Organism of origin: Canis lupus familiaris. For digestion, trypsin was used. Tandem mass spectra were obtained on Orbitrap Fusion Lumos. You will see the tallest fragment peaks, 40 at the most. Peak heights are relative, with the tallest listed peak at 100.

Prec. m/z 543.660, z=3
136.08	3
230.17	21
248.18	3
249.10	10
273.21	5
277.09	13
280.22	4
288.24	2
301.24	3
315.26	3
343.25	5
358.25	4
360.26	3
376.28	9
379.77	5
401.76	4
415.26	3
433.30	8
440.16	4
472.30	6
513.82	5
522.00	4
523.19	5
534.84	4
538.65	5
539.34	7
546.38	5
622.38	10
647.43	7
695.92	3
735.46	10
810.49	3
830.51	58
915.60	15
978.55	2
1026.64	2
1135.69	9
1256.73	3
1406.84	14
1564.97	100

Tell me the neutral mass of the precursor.
1627.958 Da, which is the difference m/z − 1.00728 multiplied by 3.

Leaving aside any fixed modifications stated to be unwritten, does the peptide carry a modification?
Yes, the peptide has a TMT 6/10/11-plex tag on the N-terminus, a TMT 6/10/11-plex tag on K1, oxidation on M6 and a TMT 6/10/11-plex tag on K8.

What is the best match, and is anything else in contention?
{"[+229.1629]-K[+229.1629]GADIM[+15.9949]YK[+229.1629]": 0.99}

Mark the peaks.
376.28 (y(1)), 539.34 (y(2)), 358.25 (b(3)²⁺), 830.51 (b(4)), 472.30 (b(5)²⁺), 622.38 (y(3)-CH4SO), 735.46 (y(4)-CH4SO), 978.55 (y(7)-CH4SO), 1026.64 (b(6)-CH4SO), 136.08 (Y immonium), 230.17 (intact tag)

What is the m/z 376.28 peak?
m/z 376.28 represents y(1), namely the last residue (K), charge 1+.

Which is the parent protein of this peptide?
ADP/ATP translocase (SLC25A6, A0A8P0NCZ5), residues 427 to 434; number of other genes with the same peptide: 1.

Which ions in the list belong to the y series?
y1 and y2.

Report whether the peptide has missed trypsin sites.
1 in total, after K1.